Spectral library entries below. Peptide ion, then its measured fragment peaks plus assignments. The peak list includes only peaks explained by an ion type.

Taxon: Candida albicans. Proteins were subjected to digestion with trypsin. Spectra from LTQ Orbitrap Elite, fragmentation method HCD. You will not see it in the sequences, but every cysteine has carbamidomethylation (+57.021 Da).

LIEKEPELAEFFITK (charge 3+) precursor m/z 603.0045
102.06 ... 22 (Imm-E)
120.08 ... 99 (Imm-F)
129.10 ... 88 (y1-H2O)
130.09 ... 30 (y1-NH3)
147.11 ... 47 (y1)
173.09 ... 20 (int AE-CO)
199.18 ... 100 (a2)
201.09 ... 22 (int AE)
215.14 ... 15 (int IT)
227.10 ... 19 (int EP)
227.18 ... 25 (b2)
240.14 ... 37 (int EK-H2O)
243.13 ... 13 (int IE)
248.16 ... 41 (y2)
258.15 ... 16 (int EK)
348.16 ... 15 (int AEF)
361.25 ... 18 (y3)
369.18 ... 18 (int EKE-H2O)
387.19 ... 21 (int EKE)
508.32 ... 13 (y4)
613.36 ... 46 (b5)
655.39 ... 20 (y5)
784.43 ... 21 (y6)
839.46 ... 21 (b7)
855.47 ... 34 (y7)
1194.65 ... 22 (y10)
Conf.: 0.99

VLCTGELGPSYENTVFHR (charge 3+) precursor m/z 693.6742
133.04 ... 58 (Imm-C(cam))
136.08 ... 36 (Imm-Y)
175.12 ... 62 (y1)
185.17 ... 100 (a2)
213.16 ... 41 (b2)
288.12 ... 23 (int TGE)
312.18 ... 25 (y2)
448.15 ... 20 (int CTGE)
459.25 ... 41 (y3)
558.32 ... 19 (y4)
625.30 ... 27 (y10^2)
653.82 ... 30 (y11^2)
773.41 ... 37 (y6)
902.45 ... 35 (y7)
1065.52 ... 23 (y8)
1249.61 ... 36 (y10)
1306.63 ... 55 (y11)
Conf.: 0.99

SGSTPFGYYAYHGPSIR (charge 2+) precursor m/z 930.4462
136.08 ... 72 (Imm-Y)
145.06 ... 30 (b2)
175.12 ... 100 (y1)
214.08 ... 36 (b3-H2O)
315.13 ... 44 (b4-H2O)
529.32 ... 72 (y5)
666.37 ... 55 (y6)
764.38 ... 54 (y13^2)
764.88 ... 78 (y13^2 13C)
829.43 ... 41 (y7)
900.47 ... 55 (y8)
1063.53 ... 80 (y9)
1283.62 ... 58 (y11)
1527.75 ... 80 (y13)
Conf.: 0.99

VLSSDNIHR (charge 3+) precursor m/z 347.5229
110.07 ... 100 (Imm-H)
147.08 ... 26 (int SS-CO)
157.06 ... 19 (int SS-H2O)
158.09 ... 12 (y1-NH3)
173.13 ... 13 (int LS-CO)
175.07 ... 19 (int SS)
175.12 ... 75 (y1)
185.17 ... 53 (a2)
201.12 ... 9 (int LS)
251.15 ... 12 (int IH)
295.15 ... 11 (y2-NH3)
312.18 ... 40 (y2)
371.19 ... 12 (y6^2)
414.70 ... 9 (y7^2)
425.26 ... 18 (y3)
539.31 ... 38 (y4)
654.34 ... 34 (y5)
741.37 ... 26 (y6)
828.40 ... 25 (y7)
Conf.: 0.99

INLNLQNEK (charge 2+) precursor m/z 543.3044
101.07 ... 11 (Imm-Q)
129.10 ... 54 (y1-H2O)
130.09 ... 17 (y1-NH3)
147.11 ... 30 (y1)
200.14 ... 42 (a2)
211.11 ... 25 (b2-NH3)
228.14 ... 100 (b2)
341.22 ... 12 (b3)
356.20 ... 9 (int NLQ)
373.17 ... 10 (y3-NH3)
390.20 ... 31 (y3)
500.25 ... 10 (y4-H2O)
501.23 ... 17 (y4-NH3)
518.26 ... 17 (y4)
631.35 ... 27 (y5)
728.36 ... 9 (y6-NH3)
745.39 ... 36 (y6)
858.47 ... 34 (y7)
955.49 ... 10 (y8-NH3)
972.52 ... 22 (y8)
Conf.: 0.99